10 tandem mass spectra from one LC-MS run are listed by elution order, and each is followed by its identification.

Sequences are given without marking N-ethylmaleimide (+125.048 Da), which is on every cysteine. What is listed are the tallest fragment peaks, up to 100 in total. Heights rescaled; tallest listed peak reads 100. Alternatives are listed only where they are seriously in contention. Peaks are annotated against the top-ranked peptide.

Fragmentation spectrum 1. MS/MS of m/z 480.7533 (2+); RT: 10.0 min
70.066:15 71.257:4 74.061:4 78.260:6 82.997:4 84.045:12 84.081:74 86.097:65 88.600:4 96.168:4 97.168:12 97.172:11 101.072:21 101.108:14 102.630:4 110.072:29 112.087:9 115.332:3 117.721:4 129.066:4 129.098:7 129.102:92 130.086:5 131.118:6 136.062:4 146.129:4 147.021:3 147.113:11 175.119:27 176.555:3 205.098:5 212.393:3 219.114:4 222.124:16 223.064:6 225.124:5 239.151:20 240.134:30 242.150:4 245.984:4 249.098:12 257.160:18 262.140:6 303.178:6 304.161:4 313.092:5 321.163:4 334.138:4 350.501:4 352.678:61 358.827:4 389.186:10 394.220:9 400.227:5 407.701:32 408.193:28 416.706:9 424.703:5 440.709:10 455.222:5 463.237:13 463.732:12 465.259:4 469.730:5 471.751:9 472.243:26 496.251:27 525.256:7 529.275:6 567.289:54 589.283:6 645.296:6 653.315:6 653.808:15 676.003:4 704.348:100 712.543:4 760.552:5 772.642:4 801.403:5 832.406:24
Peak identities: 84.045 = imm. Q-NH3; 84.081 = imm. K-NH3; 101.072 = imm. Q; 101.108 = a1; 110.072 = imm. H; 112.087 = imm. R-NH3; 175.119 = y1; 239.151 = b2-H2O; 240.134 = b2-NH3; 257.160 = b2; 352.678 = y6++; 394.220 = b3; 407.701 = y7-H2O++; 408.193 = y7-NH3++; 416.706 = y7++; 465.259 = b4; 471.751 = precursor-H2O++; 472.243 = precursor-NH3++; 496.251 = y4; 567.289 = y5; 704.348 = y6; 832.406 = y7
Likeliest peptide: KQHASSFR
Assignment confidence: 0.99
Taxon: Drosophila melanogaster
Precursor neutral mass: 959.492 Da

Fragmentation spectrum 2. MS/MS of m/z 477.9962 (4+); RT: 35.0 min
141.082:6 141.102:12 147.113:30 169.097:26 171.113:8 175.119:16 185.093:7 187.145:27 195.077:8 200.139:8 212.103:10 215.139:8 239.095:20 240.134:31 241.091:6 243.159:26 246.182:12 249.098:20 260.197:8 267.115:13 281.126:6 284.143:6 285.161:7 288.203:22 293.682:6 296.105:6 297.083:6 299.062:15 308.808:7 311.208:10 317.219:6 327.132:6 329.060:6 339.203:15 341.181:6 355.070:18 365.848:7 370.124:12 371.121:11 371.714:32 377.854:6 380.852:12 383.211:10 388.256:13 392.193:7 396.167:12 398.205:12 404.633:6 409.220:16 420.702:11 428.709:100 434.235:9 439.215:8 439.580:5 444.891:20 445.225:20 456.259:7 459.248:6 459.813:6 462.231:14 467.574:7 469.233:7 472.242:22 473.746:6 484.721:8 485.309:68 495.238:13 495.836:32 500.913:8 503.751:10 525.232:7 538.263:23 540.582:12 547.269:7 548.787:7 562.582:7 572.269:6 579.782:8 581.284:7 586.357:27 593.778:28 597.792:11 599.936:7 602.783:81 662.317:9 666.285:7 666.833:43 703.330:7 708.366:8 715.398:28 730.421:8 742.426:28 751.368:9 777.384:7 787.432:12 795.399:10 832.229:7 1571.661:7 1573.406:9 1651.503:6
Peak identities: 147.113 = y1; 240.134 = internal PAA; 243.159 = y5++; 246.182 = y2; 293.682 = y6++; 317.219 = y3; 327.132 = internal DPN; 339.203 = internal PAAV; 341.181 = internal PKD; 388.256 = y4; 398.205 = b7++; 473.746 = precursor-NH3++++; 485.309 = y5; 495.238 = b9-NH3++; 503.751 = b9++; 538.263 = b10-H2O++; 547.269 = b10++; 548.787 = y11-H2O++; 586.357 = y6; 597.792 = b11++; 662.317 = b12++; 715.398 = y7; 777.384 = b7-H2O; 795.399 = b7
Likeliest peptide: KPKDPNDPNSTETPAAVK
Assignment confidence: 0.99
Taxon: Drosophila melanogaster
Precursor neutral mass: 1907.956 Da

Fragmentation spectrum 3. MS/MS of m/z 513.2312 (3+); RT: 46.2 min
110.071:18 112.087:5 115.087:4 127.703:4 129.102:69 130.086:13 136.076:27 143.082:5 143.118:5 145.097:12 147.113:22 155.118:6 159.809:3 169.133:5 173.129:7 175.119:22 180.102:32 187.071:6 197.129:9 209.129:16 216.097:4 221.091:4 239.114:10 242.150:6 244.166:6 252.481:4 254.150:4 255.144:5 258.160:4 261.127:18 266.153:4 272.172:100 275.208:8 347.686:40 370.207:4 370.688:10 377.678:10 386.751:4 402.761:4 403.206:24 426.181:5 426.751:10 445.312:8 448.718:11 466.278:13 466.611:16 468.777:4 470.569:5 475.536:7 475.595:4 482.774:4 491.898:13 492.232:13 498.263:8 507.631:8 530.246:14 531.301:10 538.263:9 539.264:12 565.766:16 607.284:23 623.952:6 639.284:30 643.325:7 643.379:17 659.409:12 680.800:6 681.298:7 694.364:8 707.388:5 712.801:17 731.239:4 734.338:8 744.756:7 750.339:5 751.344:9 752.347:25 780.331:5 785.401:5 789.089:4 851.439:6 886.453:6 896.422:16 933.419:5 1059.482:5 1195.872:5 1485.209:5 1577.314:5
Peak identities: 112.087 = imm. R-NH3; 136.076 = imm. Y; 175.119 = y1; 197.129 = b2-CH4SO; 261.127 = b2; 266.153 = y4++; 347.686 = y5++; 403.206 = y3; 448.718 = y7++; 475.536 = y11+++; 491.898 = precursor-CH4SO+++; 492.232 = precursor-CH4SO+++ iso1; 530.246 = y8++; 531.301 = y4; 565.766 = y9++; 607.284 = y10-CH4SO++; 639.284 = y10++; 680.800 = y11-CH4SO++; 681.298 = y11-CH4SO++ iso1; 694.364 = y5; 712.801 = y11++; 896.422 = y7; 1059.482 = y8
Likeliest peptide: LM[Oxidation]M[Oxidation]AYSDYKNNR
Assignment confidence: 0.99
Taxon: Drosophila melanogaster
Precursor neutral mass: 1536.672 Da

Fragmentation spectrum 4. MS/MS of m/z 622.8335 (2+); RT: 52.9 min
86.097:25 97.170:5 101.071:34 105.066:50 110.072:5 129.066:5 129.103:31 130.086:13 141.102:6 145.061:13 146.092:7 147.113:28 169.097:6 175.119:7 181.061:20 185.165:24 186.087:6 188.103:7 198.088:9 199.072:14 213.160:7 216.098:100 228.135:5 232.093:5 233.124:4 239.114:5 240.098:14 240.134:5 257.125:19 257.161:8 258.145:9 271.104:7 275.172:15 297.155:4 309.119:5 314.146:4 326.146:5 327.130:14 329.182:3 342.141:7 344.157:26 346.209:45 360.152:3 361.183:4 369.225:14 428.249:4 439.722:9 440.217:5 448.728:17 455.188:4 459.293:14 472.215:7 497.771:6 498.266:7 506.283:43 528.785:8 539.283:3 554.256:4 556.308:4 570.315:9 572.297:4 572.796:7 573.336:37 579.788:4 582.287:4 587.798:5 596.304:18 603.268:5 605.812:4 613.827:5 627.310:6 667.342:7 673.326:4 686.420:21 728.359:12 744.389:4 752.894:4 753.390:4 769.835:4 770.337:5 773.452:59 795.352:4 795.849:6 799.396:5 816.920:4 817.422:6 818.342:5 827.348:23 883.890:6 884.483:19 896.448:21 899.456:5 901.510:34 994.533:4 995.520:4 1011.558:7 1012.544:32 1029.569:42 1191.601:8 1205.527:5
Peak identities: 86.097 = imm. L/I; 101.071 = imm. Q; 129.103 = y1-H2O; 130.086 = y1-NH3; 147.113 = y1; 188.103 = a2; 198.088 = b2-H2O; 199.072 = b2-NH3; 216.098 = b2; 228.135 = internal IN; 257.125 = internal QQ; 257.161 = y2-H2O; 258.145 = y2-NH3; 275.172 = y2; 326.146 = b3-H2O; 327.130 = b3-NH3; 329.182 = y3-NH3; 344.157 = b3; 346.209 = y3; 428.249 = internal SINI; 455.188 = b4-NH3; 459.293 = y4; 472.215 = b4; 506.283 = y9-H2O++; 556.308 = y5-NH3; 570.315 = y10-H2O++; 573.336 = y5; 613.827 = precursor-H2O++; 686.420 = y6; 773.452 = y7; 884.483 = y8-NH3; 899.456 = b8; 901.510 = y8; 1011.558 = y9-H2O; 1012.544 = y9-NH3; 1029.569 = y9
Likeliest peptide: SQQQSINIAQK
Assignment confidence: 0.99
Taxon: Drosophila melanogaster
Precursor neutral mass: 1243.652 Da
Another precursor seems to contribute: SGSGAGQKPPTPATEEPPR, 3+, precursor 621.98. Ions: 145.061 = b2; 175.119 = y1; 232.093 = b3; 360.152 = b5; 369.225 = y3; 498.266 = y4; 627.310 = y5; 673.326 = b8; 728.359 = y6; 799.396 = y7; 896.448 = y8; 1191.601 = y11

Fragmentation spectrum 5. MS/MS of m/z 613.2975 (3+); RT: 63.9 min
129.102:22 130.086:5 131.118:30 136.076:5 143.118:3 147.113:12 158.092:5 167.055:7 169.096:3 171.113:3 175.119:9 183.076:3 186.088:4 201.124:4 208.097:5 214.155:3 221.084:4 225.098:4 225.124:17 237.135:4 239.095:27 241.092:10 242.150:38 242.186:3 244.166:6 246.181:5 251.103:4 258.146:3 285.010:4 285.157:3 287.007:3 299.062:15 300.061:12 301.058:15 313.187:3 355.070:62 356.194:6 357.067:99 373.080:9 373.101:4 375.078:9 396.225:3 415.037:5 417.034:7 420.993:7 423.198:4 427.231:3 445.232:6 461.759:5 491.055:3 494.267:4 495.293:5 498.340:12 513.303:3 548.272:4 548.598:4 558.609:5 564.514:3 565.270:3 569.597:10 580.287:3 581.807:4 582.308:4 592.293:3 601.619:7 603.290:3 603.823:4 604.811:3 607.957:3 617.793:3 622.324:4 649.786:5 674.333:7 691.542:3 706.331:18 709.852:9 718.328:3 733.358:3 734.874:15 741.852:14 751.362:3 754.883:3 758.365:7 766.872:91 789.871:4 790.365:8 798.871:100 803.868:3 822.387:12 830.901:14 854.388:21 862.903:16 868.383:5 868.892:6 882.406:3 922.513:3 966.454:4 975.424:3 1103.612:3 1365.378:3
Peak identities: 129.102 = y1-H2O; 130.086 = y1-NH3; 147.113 = y1; 214.155 = a2; 225.124 = b2-NH3; 242.150 = b2; 246.181 = y2; 356.194 = b3; 427.231 = b4; 494.267 = y4; 617.793 = y10-CH4SO++; 622.324 = y5; 649.786 = y10++; 674.333 = y11-CH4SO++; 706.331 = y11++; 709.852 = y12-CH4SO++; 733.358 = y6-H2O; 741.852 = y12++; 751.362 = y6; 766.872 = y13-CH4SO++; 789.871 = y13-H2O++; 790.365 = y13-NH3++; 798.871 = y13++; 830.901 = y14-CH4SO++; 854.388 = y14-NH3++; 862.903 = y14++
Likeliest peptide: LQNALRDM[Oxidation]EEQTM[Oxidation]VK
Assignment confidence: 0.99
Precursor neutral mass: 1836.871 Da

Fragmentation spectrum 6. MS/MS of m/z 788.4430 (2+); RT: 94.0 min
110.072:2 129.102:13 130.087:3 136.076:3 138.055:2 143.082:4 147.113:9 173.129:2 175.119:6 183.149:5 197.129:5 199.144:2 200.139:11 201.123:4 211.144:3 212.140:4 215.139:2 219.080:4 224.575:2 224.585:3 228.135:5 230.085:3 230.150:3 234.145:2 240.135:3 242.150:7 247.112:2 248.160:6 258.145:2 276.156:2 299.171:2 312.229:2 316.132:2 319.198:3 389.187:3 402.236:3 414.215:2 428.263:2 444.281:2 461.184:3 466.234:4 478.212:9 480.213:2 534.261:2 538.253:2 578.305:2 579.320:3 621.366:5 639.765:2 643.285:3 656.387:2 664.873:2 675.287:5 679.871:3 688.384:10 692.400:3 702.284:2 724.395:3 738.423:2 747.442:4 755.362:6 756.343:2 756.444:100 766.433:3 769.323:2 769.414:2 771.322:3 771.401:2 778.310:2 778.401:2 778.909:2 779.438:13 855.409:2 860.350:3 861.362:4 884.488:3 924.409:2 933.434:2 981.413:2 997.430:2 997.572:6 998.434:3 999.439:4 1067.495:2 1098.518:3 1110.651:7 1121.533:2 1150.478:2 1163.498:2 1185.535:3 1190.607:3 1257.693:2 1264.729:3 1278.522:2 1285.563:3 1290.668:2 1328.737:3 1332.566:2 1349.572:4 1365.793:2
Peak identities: 129.102 = y1-H2O; 130.087 = y1-NH3; 147.113 = y1; 173.129 = a2; 201.123 = b2; 230.150 = y2-H2O; 248.160 = y2; 319.198 = y3; 402.236 = y4-CH4SO; 466.234 = y4; 579.320 = y5; 656.387 = y12-CH4SO++; 664.873 = b12++; 679.871 = y12-NH3++; 688.384 = y12++; 692.400 = y6; 756.444 = precursor-CH4SO++; 771.401 = b7; 779.438 = precursor-H2O++; 884.488 = b8; 997.572 = b9; 1110.651 = b10; 1257.693 = b11; 1264.729 = b12-CH4SO; 1328.737 = b12
Likeliest peptide: VTPSRTEIIIM[Oxidation]ATK
Assignment confidence: 0.99
Precursor neutral mass: 1574.871 Da

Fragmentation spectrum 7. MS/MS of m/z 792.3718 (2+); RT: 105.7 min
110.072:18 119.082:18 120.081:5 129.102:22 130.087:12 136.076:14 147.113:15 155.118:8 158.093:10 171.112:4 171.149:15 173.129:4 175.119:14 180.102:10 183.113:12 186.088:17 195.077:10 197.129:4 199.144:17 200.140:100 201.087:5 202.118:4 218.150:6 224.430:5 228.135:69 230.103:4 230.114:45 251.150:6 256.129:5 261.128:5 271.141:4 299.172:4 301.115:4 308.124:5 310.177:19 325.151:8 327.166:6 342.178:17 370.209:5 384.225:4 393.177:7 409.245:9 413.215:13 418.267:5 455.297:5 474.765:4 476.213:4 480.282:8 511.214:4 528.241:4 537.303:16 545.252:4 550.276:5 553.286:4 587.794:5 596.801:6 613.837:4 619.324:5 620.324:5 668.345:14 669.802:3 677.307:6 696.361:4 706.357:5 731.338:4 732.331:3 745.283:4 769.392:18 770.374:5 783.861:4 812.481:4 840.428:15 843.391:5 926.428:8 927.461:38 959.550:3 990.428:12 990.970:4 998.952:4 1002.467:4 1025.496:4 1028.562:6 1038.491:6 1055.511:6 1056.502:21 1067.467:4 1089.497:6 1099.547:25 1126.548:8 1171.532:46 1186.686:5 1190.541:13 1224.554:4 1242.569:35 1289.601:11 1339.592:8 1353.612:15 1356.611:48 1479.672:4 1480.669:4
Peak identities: 129.102 = y1-H2O; 130.087 = y1-NH3; 136.076 = imm. Y; 147.113 = y1; 158.093 = internal NA-CO; 171.112 = internal AV; 186.088 = internal NA; 200.140 = a2; 228.135 = b2; 299.172 = internal LNA; 301.115 = internal NAD; 310.177 = y2; 325.151 = b3-NH3; 342.178 = b3; 409.245 = y3; 413.215 = b4; 480.282 = y4; 511.214 = b5-NH3; 528.241 = b5; 537.303 = y5; 668.345 = y6; 669.802 = y13-H2O++; 769.392 = y7; 783.861 = precursor-NH3++; 840.428 = y8; 927.461 = y9; 1038.491 = y10-H2O; 1056.502 = y10; 1171.532 = y11; 1224.554 = y12-H2O; 1242.569 = y12; 1339.592 = y13-NH3; 1356.611 = y13
Likeliest peptide: NLNADESATMGAVYK
Assignment confidence: 0.99
Precursor neutral mass: 1582.729 Da

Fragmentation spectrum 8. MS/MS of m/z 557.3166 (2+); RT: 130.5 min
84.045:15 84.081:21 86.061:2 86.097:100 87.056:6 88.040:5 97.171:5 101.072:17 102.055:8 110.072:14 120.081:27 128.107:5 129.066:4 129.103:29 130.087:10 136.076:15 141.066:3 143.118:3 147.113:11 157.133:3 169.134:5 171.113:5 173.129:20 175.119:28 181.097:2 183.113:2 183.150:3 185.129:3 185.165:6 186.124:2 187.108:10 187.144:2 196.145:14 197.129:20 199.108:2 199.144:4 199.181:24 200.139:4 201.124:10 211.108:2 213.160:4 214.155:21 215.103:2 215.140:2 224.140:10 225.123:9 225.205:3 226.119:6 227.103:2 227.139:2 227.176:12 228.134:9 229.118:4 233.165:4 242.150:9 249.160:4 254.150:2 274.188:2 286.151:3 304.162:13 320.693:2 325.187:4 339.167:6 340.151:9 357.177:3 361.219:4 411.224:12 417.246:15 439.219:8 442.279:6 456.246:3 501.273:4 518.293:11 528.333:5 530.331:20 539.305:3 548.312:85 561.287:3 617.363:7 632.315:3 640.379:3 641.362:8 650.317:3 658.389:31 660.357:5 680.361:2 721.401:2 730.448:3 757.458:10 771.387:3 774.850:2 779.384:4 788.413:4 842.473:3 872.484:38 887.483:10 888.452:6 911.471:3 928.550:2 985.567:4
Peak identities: 84.045 = imm. E-H2O; 86.097 = imm. L/I; 88.040 = imm. D; 101.072 = a1; 102.055 = imm. E; 175.119 = y1; 187.108 = internal DV-CO; 199.181 = internal LL-CO; 200.139 = internal VQ-CO; 201.124 = internal LD-CO; 214.155 = a2; 215.103 = internal DV; 224.140 = b2-H2O; 225.123 = b2-NH3; 227.176 = internal LL; 228.134 = internal VQ; 229.118 = internal LD; 242.150 = b2; 286.151 = y2-H2O; 304.162 = y2; 320.693 = y5-H2O++; 339.167 = b3-H2O; 340.151 = b3-NH3; 357.177 = b3; 417.246 = y3; 439.219 = b4-NH3; 456.246 = b4; 530.331 = y4; 548.312 = precursor-H2O++; 640.379 = y5-H2O; 641.362 = y5-NH3; 658.389 = y5; 680.361 = b6-NH3; 757.458 = y6; 872.484 = y7; 985.567 = y8
Likeliest peptide: QLDVQLLER
Assignment confidence: 0.99
Taxon: Drosophila melanogaster
Precursor neutral mass: 1112.619 Da

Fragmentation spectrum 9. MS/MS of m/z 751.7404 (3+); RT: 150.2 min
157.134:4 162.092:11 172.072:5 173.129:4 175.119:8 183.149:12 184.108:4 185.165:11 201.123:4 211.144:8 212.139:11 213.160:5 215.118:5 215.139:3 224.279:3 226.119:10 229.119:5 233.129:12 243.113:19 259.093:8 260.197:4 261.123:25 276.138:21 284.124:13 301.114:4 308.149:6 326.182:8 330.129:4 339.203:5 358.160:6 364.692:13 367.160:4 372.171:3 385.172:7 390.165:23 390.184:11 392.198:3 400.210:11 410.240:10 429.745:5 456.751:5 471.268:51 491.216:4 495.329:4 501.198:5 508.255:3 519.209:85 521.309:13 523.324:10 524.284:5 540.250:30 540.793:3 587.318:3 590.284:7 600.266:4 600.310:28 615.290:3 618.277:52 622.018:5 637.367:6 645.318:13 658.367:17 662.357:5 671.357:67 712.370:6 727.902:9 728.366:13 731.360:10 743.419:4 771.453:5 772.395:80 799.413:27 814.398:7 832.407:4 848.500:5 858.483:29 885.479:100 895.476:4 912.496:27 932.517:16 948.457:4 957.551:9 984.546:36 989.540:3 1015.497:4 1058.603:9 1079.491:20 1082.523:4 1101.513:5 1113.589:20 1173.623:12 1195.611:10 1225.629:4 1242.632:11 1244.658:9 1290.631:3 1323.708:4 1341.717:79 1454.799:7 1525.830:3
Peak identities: 212.139 = b2-CH4SO; 260.197 = y2; 276.138 = b2; 284.124 = internal PAD; 308.149 = b5++; 326.182 = b3-CH4SO; 339.203 = internal PQL; 364.692 = b6++; 372.171 = b3-H2O; 385.172 = internal PADT; 390.184 = b3; 400.210 = b7++; 410.240 = internal PQLA; 429.745 = y8++; 456.751 = b8++; 521.309 = y5; 523.324 = internal PQLAL; 540.793 = b10++; 587.318 = y11++; 615.290 = b5; 622.018 = y18+++; 658.367 = y6; 662.357 = y13-H2O++; 671.357 = y13++; 727.902 = y14++; 728.366 = b6; 771.453 = y7; 799.413 = b7; 848.500 = b8-CH4SO; 858.483 = y8; 895.476 = b17++; 912.496 = b8; 932.517 = y18++; 957.551 = y9; 989.540 = y19++; 1058.603 = y10; 1173.623 = y11; 1195.611 = b11; 1244.658 = y12; 1323.708 = y13-H2O; 1341.717 = y13; 1454.799 = y14; 1525.830 = y15
Likeliest peptide: M[Oxidation]KNPQLALPADTVSLHGGFIK
Assignment confidence: 0.99
Precursor neutral mass: 2252.199 Da

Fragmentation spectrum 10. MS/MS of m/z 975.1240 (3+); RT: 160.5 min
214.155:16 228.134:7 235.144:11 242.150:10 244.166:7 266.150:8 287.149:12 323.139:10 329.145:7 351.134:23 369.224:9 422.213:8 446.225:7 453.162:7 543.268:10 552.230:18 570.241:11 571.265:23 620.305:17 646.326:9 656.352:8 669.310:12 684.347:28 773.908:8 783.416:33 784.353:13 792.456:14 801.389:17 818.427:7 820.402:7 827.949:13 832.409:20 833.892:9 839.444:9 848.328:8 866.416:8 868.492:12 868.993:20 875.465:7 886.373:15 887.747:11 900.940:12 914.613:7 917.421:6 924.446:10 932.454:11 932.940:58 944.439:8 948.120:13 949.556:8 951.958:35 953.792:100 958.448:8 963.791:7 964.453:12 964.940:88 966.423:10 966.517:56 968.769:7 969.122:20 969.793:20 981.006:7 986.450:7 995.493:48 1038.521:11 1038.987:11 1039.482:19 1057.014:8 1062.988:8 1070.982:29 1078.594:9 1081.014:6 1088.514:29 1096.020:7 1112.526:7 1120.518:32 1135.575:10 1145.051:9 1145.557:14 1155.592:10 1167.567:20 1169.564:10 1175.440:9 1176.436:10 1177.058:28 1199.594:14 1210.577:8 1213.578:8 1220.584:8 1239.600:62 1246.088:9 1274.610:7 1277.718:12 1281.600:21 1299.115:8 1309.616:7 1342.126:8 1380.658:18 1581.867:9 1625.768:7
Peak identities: 235.144 = a2; 422.213 = internal NGHI; 543.268 = a5; 571.265 = b5; 656.352 = a6; 684.347 = b6; 783.416 = b7; 818.427 = b14++; 848.328 = y6; 887.747 = y22+++; 932.940 = y15-CH4SO++; 953.792 = precursor-CH4SO+++; 964.940 = y15++; 969.122 = precursor-H2O+++; 981.006 = b17++; 995.493 = b9; 1038.521 = b18++; 1038.987 = y17-CH4SO++; 1039.482 = y17-CH4SO++ iso1; 1070.982 = y17++; 1088.514 = y18-CH4SO++; 1120.518 = y18++; 1145.051 = y19-CH4SO++; 1145.557 = y19-CH4SO++ iso1; 1175.440 = y9; 1176.436 = y9 iso1; 1177.058 = y19++; 1380.658 = y23++
Likeliest peptide: YVNGHIVPDIRIEELPDDYM[Oxidation]EM[Oxidation]SR
Assignment confidence: 0.90
Taxon: Drosophila melanogaster
Precursor neutral mass: 2922.350 Da

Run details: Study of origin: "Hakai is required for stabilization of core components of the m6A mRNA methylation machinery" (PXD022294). Biological source: Drosophila melanogaster. Sample details: strain: S2R+; material: cells; genotype: control knockdown (lacZ dsRNA). The digesting enzyme was trypsin. Spectra were recorded on Q Exactive Plus using HCD fragmentation.